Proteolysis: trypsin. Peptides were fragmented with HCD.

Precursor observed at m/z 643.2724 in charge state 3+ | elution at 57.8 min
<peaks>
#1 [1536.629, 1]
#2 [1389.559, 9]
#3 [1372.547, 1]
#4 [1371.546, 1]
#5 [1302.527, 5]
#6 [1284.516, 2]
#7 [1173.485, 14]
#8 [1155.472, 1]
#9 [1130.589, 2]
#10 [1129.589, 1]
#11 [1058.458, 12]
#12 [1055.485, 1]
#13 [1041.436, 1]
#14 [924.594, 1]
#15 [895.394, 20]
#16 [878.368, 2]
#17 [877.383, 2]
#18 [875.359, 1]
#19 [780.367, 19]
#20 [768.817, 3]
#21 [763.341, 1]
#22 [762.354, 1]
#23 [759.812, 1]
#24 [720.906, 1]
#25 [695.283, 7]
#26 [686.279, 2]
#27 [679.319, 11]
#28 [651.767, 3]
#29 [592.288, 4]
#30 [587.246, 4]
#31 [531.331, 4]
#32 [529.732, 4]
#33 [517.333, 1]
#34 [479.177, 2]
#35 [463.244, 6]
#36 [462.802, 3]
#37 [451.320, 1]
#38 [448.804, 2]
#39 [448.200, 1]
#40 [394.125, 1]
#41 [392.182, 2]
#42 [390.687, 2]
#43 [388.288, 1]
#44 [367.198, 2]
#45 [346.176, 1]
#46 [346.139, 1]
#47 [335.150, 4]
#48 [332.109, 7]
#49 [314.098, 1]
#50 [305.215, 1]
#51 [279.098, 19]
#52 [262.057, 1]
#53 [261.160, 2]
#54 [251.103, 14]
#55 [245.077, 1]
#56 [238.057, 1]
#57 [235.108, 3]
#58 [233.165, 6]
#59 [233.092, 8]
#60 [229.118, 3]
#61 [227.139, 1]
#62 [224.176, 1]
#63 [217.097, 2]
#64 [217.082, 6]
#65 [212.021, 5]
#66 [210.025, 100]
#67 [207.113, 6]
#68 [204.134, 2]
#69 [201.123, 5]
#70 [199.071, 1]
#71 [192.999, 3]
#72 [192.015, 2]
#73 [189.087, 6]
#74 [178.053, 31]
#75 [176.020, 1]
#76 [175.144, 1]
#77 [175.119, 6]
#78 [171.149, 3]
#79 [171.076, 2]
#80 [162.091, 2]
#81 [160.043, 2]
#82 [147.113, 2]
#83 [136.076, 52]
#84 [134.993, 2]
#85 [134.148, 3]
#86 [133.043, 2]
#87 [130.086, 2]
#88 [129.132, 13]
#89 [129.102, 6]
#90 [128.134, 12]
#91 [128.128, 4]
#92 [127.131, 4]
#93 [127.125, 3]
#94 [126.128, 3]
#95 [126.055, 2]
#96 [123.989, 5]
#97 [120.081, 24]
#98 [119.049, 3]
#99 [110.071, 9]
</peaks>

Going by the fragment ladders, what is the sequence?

Charge 3+ and m/z 643.2724 put the neutral mass of the precursor at 1926.795 Da.

Starting from water plus a proton (19.018), the y series reads from the C-terminus:
y1 175.119: +156.101 = R
y2 335.150: +160.031 = C(+57.02)
y3 463.244: +128.094 = K
y4 592.288: +129.044 = E
y5 679.319: +87.031 = S
y6 780.367: +101.048 = T
y7 895.394: +115.027 = D
y8 1058.458: +163.064 = Y
y9 1173.485: +115.027 = D
y10 1302.527: +129.042 = E
y11 1389.559: +87.032 = S
y12 1536.629: +147.070 = F
Gap between the last y ion and the whole peptide (MH+): 391.17 = a gap, left open

Take a proton (1.007) as the start and read the b series from the N-terminus:
b2 279.098: +278.091 = a gap, perhaps D + Y, or F + M, or M + M(+15.99)
b3 392.182: +113.084 = L/I

Reading, N- to C-terminus: {278.091}LFSEDYDTSEKC(cam)R (unresolved stretches are given as masses). Each L may be isoleucine.

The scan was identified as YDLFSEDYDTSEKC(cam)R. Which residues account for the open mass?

278.091 = YD (calculated 278.090)
Its calculated mass is 1926.794 Da, and the precursor gives 1926.795.

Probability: 99%
Peak assignments: {"136.08": "Imm-Y", "120.08": "Imm-F", "895.39": "y7", "780.37": "y6", "279.10": "b2", "251.10": "a2", "1173.49": "y9", "1058.46": "y8", "679.32": "y5", "1389.56": "y11", "332.11": "internal-SED", "695.28": "y11²⁺", "175.12": "y1", "207.11": "internal-FS-CO", "233.17": "internal-LF-CO", "217.08": "internal-SE", "463.24": "y3", "189.09": "internal-TS", "201.12": "internal-DL-CO", "1302.53": "y10", "587.25": "y9²⁺", "592.29": "y4", "529.73": "y8²⁺", "335.15": "y2", "768.82": "y12²⁺", "651.77": "y10²⁺", "235.11": "internal-FS", "229.12": "internal-DL", "392.18": "b3", "479.18": "internal-FSED", "133.04": "Imm-C(cam)", "877.38": "y7-H2O", "217.10": "internal-FS-H2O", "390.69": "y6²⁺", "171.08": "internal-TS-H2O", "261.16": "internal-LF", "686.28": "y11-H2O²⁺", "1284.52": "y10-H2O", "878.37": "y7-NH3", "1155.47": "y9-H2O", "1536.63": "y12", "762.35": "y6-H2O", "245.08": "internal-ED", "763.34": "y6-NH3", "199.07": "internal-SE-H2O", "448.20": "y7²⁺", "759.81": "y12-H2O²⁺", "314.10": "internal-SED-H2O", "394.13": "internal-DYD", "1041.44": "y8-NH3", "1372.55": "y11-H2O iso1", "1371.55": "y11-H2O"}